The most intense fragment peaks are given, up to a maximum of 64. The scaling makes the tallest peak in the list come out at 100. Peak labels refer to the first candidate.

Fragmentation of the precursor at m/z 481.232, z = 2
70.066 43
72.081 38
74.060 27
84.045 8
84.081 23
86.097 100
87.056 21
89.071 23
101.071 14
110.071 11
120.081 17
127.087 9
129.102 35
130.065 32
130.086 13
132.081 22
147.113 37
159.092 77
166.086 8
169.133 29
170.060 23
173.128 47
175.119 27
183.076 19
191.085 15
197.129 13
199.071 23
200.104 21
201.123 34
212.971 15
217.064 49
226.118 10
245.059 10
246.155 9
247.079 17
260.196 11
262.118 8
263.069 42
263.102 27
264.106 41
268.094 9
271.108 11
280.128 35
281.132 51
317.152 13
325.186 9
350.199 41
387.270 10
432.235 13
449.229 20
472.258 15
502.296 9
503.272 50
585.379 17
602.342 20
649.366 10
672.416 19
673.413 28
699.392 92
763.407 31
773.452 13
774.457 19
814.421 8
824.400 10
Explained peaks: 175.119 (y1); 246.155 (y2); 432.235 (y3); 503.272 (y4); 602.342 (y5); 699.392 (y6); 350.199 (y6 2+); 814.421 (y7); 263.069 (b2); 199.071 (b2-CH4SO); 245.059 (b2-H2O); 449.229 (p-CH4SO 2+); 70.066 (Imm-P); 72.081 (Imm-V); 159.092 (Imm-W)
Ranking:
1. M[Oxidation]DPVAWAR | 0.99
Elemental formula: C42H64N12O12S
Share of listed intensity explained: 32%
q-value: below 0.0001

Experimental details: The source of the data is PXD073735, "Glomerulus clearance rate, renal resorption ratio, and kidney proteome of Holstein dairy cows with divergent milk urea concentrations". Sample organism: Bos taurus. Sample details: strain: German Holstein; material: kidney cortex and medulla; medium: total mixed ration, 15% crude protein. Proteolysis was carried out with trypsin. Instrument: Q Exactive HF.